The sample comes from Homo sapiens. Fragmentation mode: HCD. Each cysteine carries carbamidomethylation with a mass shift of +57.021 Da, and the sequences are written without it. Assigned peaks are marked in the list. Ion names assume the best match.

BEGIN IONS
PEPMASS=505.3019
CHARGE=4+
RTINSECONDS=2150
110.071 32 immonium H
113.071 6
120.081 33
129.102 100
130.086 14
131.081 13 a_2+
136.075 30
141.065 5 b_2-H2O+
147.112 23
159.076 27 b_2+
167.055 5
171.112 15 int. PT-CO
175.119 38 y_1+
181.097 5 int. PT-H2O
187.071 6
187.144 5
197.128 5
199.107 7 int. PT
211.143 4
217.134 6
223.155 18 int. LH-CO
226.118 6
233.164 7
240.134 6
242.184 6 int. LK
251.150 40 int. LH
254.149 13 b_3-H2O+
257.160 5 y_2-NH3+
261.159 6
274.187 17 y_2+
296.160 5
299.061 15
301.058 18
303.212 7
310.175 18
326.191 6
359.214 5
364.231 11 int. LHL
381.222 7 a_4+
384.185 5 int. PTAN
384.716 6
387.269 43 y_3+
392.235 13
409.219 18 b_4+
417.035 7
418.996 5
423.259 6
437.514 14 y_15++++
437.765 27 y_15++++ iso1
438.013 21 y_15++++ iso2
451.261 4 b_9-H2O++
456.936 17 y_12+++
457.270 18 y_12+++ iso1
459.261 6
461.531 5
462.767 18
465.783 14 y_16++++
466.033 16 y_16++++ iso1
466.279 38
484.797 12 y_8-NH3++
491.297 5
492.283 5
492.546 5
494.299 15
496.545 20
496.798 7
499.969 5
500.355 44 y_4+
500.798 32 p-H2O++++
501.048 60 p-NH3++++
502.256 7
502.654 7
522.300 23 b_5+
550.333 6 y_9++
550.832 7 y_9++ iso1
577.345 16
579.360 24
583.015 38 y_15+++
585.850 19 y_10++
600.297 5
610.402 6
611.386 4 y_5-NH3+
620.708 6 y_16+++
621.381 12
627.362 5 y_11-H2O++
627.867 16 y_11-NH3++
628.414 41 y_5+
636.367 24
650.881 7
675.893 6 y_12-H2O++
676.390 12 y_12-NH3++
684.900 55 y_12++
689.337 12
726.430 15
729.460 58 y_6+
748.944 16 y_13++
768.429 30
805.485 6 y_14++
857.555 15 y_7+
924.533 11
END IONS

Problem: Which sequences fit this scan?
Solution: GTLHLKPTANQKTQLLVR, probability 0.99